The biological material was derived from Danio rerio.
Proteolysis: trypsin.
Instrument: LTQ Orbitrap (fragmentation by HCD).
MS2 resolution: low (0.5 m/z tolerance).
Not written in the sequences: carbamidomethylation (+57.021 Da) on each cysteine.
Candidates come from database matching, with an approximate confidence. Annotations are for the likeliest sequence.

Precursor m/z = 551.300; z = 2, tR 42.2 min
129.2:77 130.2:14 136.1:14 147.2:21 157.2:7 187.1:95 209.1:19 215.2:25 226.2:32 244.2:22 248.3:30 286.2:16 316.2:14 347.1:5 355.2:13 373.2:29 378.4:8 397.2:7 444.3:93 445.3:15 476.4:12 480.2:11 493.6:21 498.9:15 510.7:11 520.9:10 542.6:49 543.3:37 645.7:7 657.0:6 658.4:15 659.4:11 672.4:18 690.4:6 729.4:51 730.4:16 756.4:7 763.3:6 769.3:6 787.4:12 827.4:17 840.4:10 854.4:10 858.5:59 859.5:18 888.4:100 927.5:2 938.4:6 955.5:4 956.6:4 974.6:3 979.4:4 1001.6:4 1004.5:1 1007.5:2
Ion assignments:
129.2 → y1-H2O
147.2 → y1
226.2 → b2-H2O
244.2 → b2
248.3 → y2
355.2 → b3-H2O
373.2 → b3
378.4 → b6++
444.3 → y4
445.3 → y4 M+1
542.6 → precursor-H2O++
543.3 → y5
658.4 → b5
729.4 → y6
730.4 → y6 M+1
854.4 → b7
858.5 → y7
859.5 → y7 M+1
927.5 → a8
938.4 → b8-NH3
955.5 → b8
Best match: DKEWVPVTK (secure)
PTMs: none
Calculated mass: 1100.5866 Da
Matched intensity: 54%
Source protein: Small ribosomal subunit protein uS5 (rps2, Q6NWC3)
Residues whose order the peaks leave open: D1-K2